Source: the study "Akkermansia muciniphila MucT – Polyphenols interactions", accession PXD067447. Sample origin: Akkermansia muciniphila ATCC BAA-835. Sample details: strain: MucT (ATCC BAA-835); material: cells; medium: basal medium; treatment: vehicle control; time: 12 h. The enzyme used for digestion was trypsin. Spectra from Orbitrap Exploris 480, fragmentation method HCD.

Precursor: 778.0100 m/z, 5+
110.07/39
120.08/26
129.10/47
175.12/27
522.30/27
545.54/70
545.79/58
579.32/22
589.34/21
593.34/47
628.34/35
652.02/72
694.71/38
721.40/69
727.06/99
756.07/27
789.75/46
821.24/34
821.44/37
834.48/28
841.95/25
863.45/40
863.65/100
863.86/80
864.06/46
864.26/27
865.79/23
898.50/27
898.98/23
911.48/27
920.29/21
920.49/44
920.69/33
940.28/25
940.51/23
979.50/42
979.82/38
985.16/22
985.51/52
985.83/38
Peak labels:
- 175.12: y1 +R
- 522.30: y4 +ALY
- 593.34: y5 +A
- 721.40: y6 +Q
- 834.48: y7 +I
- 985.16: b25 3+
Interpretation: QYKNGIITDGERYQKVVDIWTQTTDVIQAALYR [0.60]